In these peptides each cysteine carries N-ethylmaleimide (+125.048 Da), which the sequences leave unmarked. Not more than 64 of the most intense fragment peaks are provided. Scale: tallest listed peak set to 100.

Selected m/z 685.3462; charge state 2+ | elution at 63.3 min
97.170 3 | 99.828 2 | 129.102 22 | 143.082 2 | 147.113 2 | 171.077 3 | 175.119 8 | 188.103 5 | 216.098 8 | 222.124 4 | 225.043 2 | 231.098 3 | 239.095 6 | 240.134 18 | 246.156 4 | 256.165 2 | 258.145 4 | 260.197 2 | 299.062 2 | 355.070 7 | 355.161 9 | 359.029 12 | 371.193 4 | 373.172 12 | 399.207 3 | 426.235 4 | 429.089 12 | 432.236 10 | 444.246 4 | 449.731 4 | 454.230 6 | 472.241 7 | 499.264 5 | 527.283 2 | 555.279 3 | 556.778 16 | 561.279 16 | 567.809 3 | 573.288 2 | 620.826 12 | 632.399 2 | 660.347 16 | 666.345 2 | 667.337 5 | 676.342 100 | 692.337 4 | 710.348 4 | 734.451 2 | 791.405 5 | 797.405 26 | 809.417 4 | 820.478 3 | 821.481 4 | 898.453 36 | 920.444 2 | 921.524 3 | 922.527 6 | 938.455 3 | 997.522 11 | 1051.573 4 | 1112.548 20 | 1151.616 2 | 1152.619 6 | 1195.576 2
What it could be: {"EKDVTHVEWAR": 0.99}
Cleavages seen: 10 of 10
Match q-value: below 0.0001
From protein: Adenylyl cyclase-associated protein (capt, Q9VPX6)
Protein positions: 492-502
Neutral mass: 1368.678 Da
Identified fragments: y1 175.119, y2 246.156, y3 432.236, y4 561.279, y5 660.347, y6 797.405, y6^2 399.207, y7 898.453, y7^2 449.731, y8 997.522, y8^2 499.264, y9 1112.548, y9^2 556.778, y10^2 620.826, b2 258.145, b3 373.172, b4 472.241, b5 573.288, b6 710.348, b7 809.417, b8 938.455, b10 1195.576, b2-H2O 240.134, b3-H2O 355.161, b4-H2O 454.230, b5-H2O 555.279, b6-H2O 692.337, b7-H2O 791.405, b8-H2O 920.444, a4 444.246, precursor-H2O^2 676.342
Likely co-fragmented peptide: NTTETSTSSVVIK, charge 2, m/z 683.86; its peaks: y1 147.113, b2 216.098, y2 260.197, y6 632.399, y8 820.478, y9 921.524, y11 1151.616

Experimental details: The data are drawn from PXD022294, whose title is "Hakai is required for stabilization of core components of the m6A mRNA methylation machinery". The sample was taken from Drosophila melanogaster. Protease for the digest: trypsin. Instrument: Q Exactive Plus (fragmentation by HCD).